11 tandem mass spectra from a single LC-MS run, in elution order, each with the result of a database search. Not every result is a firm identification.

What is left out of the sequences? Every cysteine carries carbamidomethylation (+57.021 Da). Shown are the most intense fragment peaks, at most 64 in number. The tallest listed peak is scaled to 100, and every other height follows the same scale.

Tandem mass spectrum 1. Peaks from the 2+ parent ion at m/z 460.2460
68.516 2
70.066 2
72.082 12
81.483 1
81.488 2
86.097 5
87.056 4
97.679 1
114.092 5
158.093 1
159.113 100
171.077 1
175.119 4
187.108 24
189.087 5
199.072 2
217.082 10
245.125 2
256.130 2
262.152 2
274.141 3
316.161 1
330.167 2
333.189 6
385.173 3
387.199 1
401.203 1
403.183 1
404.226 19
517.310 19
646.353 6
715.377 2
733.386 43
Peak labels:
175.119 y1 +R
262.152 y2 +S
333.189 y3 +A
404.226 y4 +A
517.310 y5 +I
646.353 y6 +E
733.386 y7 +S
187.108 b2 +SV
274.141 b3 +S
403.183 b4 +E
158.093 y1-NH3
245.125 y2-NH3
316.161 y3-NH3
387.199 y4-NH3
715.377 y7-H2O
256.130 b3-H2O
385.173 b4-H2O
159.113 a2
189.087 SE-CO internal
199.072 SE-H2O internal
217.082 SE internal
330.167 SEI internal
401.203 SEIA internal
72.082 imm. V
86.097 imm. L/I
Matches:
* SVSEIAASR [near certain]
Chemical formula: C37H66N12O15; Intensity explained: 93%; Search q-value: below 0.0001; Precursor neutral mass: 918.477 Da

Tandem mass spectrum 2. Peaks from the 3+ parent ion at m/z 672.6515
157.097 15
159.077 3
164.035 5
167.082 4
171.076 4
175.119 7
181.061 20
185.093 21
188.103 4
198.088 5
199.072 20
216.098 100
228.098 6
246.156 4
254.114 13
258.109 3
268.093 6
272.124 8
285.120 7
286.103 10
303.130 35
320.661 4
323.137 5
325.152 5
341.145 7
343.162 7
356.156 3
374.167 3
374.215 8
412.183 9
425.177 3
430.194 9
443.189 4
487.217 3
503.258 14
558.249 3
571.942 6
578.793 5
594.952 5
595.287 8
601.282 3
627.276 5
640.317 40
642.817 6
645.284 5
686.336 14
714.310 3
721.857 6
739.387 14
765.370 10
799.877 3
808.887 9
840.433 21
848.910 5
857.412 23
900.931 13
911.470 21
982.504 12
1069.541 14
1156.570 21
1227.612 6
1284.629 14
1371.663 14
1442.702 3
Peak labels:
175.119 y1 +R
246.156 y2 +A
374.215 y3 +Q
503.258 y4 +E
640.317 y5 +H
320.661 y5++
739.387 y6 +V
840.433 y7 +T
911.470 y8 +A
982.504 y9 +A
1069.541 y10 +S
1156.570 y11 +S
578.793 y11++
1227.612 y12 +A
1284.629 y13 +G
642.817 y13++
1371.663 y14 +S
686.336 y14++
1442.702 y15 +A
721.857 y15++
765.370 y16++ +S
808.887 y17++ +S
857.412 y18++ +P
571.942 y18+++
900.931 y19++ +S
216.098 b2 +SQ
303.130 b3 +S
487.217 b5 +PS
645.284 b7 +SA
799.877 y17-H2O++
198.088 b2-H2O
199.072 b2-NH3
285.120 b3-H2O
286.103 b3-NH3
627.276 b7-H2O
714.310 b8-H2O
188.103 a2
157.097 SP-CO internal
159.077 SA internal
167.082 SP-H2O internal
185.093 SP internal
254.114 SPS-H2O internal
258.109 EQ internal
272.124 SPS internal
343.162 PSSA internal
430.194 PSSAS internal
Matches:
* SQSPSSASGASSAATVHEQAR [near certain]
Chemical formula: C79H130N28O34; Intensity explained: 85%; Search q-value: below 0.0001; Precursor neutral mass: 2014.933 Da

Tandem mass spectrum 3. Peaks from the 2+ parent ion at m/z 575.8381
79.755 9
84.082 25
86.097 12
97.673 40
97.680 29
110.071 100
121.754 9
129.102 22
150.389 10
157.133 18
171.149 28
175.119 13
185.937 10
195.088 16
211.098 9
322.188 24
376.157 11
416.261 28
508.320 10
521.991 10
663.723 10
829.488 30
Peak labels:
175.119 y1 +R
416.261 y3 +LQ
829.488 y7
322.188 b3 +ALH
157.133 a2
195.088 HG internal
84.082 imm. K-NH3
86.097 imm. L/I
110.071 imm. H
Matches:
* ALHGKLDLQR [very likely]
Chemical formula: C50H87N17O14; Intensity explained: 56%; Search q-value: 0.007; Precursor neutral mass: 1149.662 Da

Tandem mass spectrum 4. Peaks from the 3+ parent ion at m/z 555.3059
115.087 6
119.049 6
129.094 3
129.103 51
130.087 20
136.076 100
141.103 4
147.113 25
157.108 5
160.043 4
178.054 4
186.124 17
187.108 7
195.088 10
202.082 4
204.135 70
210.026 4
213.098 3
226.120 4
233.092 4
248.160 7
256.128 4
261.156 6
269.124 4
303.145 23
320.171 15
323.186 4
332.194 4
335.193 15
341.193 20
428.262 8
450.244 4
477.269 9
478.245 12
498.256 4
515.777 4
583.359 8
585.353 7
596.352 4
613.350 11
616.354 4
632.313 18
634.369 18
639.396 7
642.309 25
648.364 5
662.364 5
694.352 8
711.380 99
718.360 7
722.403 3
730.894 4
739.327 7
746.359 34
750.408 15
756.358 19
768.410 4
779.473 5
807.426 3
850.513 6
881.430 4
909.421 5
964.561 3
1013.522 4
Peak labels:
147.113 y1 +K
204.135 y2 +G
341.193 y3 +H
634.369 y6 +PPV
477.269 y8++ +YR
428.262 b4
596.352 b6 +PA
711.380 b7 +D
515.777 b9++ +YR
662.364 b12++ +PPV
730.894 b13++ +H
129.103 y1-H2O
130.087 y1-NH3
186.124 y2-H2O
187.108 y2-NH3
323.186 y3-H2O
694.352 b7-NH3
1013.522 b9-NH3
195.088 HG internal
136.076 imm. Y
Matches:
* RGTLPADYRPPVHGK [near certain]
Chemical formula: C74H118N24O20; Intensity explained: 58%; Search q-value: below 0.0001; Precursor neutral mass: 1662.896 Da
Likely also present: YRTGPGNYNSGYSTK, 3+, precursor 555.59. Ions: y2 248.160, b2 320.171, y3 335.193, b4 478.245, y4 498.256, b6 632.313, y6 642.309, b7 746.359, y7 756.358, b8 909.421

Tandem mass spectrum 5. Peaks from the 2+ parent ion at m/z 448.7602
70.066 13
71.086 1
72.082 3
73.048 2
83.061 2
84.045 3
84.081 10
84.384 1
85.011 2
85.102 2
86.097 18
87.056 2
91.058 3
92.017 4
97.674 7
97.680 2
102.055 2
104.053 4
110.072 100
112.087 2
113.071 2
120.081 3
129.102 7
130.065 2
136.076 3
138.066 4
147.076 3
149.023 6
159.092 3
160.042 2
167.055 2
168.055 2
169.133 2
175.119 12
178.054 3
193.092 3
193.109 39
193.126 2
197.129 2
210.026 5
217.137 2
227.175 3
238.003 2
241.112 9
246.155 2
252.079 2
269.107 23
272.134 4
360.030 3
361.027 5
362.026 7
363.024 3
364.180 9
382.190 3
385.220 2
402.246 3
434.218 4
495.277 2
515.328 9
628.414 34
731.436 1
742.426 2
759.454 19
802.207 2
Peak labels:
175.119 y1 +R
402.246 y3 +LN
515.328 y4 +L
628.414 y5 +L
759.454 y6 +M
269.107 b2 +HM
382.190 b3 +L
495.277 b4 +L
272.134 y2-NH3
385.220 y3-NH3
742.426 y6-NH3
364.180 b3-H2O
241.112 a2
227.175 LL internal
86.097 imm. L/I
87.056 imm. N
104.053 imm. M
110.072 imm. H
112.087 imm. R-NH3
Matches:
* HMLLLNR [near certain]
Chemical formula: C39H69N13O9S; Intensity explained: 59%; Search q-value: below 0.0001; Precursor neutral mass: 895.506 Da

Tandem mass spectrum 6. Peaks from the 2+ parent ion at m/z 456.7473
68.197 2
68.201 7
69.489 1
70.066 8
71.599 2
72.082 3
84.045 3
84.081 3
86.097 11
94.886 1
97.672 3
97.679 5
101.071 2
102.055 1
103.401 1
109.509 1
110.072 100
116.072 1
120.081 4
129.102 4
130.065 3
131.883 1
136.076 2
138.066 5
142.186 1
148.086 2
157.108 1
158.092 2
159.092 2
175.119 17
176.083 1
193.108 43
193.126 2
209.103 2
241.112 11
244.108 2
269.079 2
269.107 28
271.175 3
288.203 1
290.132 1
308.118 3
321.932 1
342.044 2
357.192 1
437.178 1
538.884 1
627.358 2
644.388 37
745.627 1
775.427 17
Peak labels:
175.119 y1 +R
288.203 y2 +L
644.388 y5 +WGL
775.427 y6 +M
269.107 b2 +HM
157.108 y1-H2O
158.092 y1-NH3
271.175 y2-NH3
627.358 y5-NH3
437.178 b3-H2O
241.112 a2
244.108 WG internal
357.192 WGL internal
86.097 imm. L/I
110.072 imm. H
159.092 imm. W
Matches:
* HMWGLLR [near certain]
Chemical formula: C42H65N13O8S; Intensity explained: 65%; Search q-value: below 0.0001; Precursor neutral mass: 911.480 Da

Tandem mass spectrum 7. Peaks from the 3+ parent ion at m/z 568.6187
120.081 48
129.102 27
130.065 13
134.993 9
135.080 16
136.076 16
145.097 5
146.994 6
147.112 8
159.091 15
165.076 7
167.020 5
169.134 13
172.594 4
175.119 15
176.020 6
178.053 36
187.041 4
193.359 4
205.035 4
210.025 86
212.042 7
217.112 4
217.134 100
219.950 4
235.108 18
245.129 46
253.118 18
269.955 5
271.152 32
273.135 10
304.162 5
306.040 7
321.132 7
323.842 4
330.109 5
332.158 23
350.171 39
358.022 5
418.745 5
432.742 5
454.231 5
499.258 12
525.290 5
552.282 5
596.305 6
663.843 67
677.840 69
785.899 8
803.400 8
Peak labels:
253.118 y2 +FS
350.171 y3 +P
245.129 b2 +LM
803.400 b6
499.258 b8++ +PP
596.305 b10++ +PP
677.840 b11++ +Y
235.108 y2-H2O
332.158 y3-H2O
217.134 a2
525.290 DRRP internal
552.282 PPPPY internal
120.081 imm. F
136.076 imm. Y
Matches:
* LMMDRRPPPPYPFS [very likely]
Chemical formula: C78H118N20O19S2; Intensity explained: 47%; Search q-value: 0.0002; Precursor neutral mass: 1702.834 Da

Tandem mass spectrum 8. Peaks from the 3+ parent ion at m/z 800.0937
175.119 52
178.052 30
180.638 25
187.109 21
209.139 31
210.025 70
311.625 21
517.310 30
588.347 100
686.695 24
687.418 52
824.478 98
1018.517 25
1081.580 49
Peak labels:
175.119 y1 +R
517.310 y5
588.347 y6 +A
687.418 y7 +V
824.478 y8 +H
1081.580 y10 +EQ
187.109 b2 +VS
Matches:
* VSPPSHTQAWLLEQHVAGTLAR [very likely]
Chemical formula: C107H168N32O31; Intensity explained: 64%; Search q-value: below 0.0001; Precursor neutral mass: 2397.259 Da

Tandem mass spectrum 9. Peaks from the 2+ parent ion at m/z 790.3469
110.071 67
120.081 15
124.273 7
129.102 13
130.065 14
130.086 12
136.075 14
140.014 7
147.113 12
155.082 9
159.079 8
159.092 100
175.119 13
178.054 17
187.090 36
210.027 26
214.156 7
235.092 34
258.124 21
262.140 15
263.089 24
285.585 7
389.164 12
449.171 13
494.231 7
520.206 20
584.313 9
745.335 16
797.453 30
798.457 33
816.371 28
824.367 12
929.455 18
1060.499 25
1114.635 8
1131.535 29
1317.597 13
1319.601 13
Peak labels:
147.113 y1 +K
262.140 y2 +D
494.231 y4 +TM
745.335 y6 +HN
816.371 y7 +A
929.455 y8 +L
1060.499 y9 +M
1131.535 y10 +A
1317.597 y11 +W
263.089 b2 +MM
449.171 b3 +W
520.206 b4 +A
129.102 y1-H2O
130.086 y1-NH3
235.092 a2
258.124 WA internal
389.164 MWA internal
110.071 imm. H
159.092 imm. W
Matches:
* MMWAMLAHNTMDK [near certain]
Chemical formula: C67H106N18O18S4; Intensity explained: 63%; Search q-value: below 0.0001; Precursor neutral mass: 1578.679 Da

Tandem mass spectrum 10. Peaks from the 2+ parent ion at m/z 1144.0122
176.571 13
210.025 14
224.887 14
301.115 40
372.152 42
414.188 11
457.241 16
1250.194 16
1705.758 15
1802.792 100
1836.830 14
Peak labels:
1705.758 y14
1802.792 y15 +P
301.115 b3 +GDQ
372.152 b4 +A
Matches:
* GDQALPPPQMCSALQEEMER [toss-up]
Precursor neutral mass: 2286.010 Da

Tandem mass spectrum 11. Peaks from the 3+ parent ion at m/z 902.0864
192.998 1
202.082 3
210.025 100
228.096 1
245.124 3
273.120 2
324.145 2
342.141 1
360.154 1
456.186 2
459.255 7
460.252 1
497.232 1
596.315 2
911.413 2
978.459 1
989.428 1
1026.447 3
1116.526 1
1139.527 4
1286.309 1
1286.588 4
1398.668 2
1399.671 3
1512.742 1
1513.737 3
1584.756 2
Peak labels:
459.255 y4
596.315 y5 +H
911.413 y8 +EAD
1026.447 y9 +D
1139.527 y10 +L
1286.588 y11 +F
1399.671 y12 +L
1513.737 y13 +N
1584.756 y14 +A
202.082 b3 +GSG
273.120 b4 +A
360.154 b5 +S
342.141 b5-H2O
456.186 b7-H2O
245.124 a4
Matches:
* GSGASGGGGSASSSLANLFLDEADHPNTK [very likely]
Chemical formula: C111H174N34O45; Intensity explained: 27%; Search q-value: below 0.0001; Precursor neutral mass: 2703.237 Da

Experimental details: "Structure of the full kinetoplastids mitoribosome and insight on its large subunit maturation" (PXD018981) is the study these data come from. Organisms in this study: Leishmania tarentolae and Trypanosoma cruzi cruzi. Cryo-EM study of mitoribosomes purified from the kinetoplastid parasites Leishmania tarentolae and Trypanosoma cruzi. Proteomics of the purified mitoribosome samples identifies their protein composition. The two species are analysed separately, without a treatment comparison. Enzyme used for proteolysis: trypsin. These are HCD spectra acquired on Q Exactive.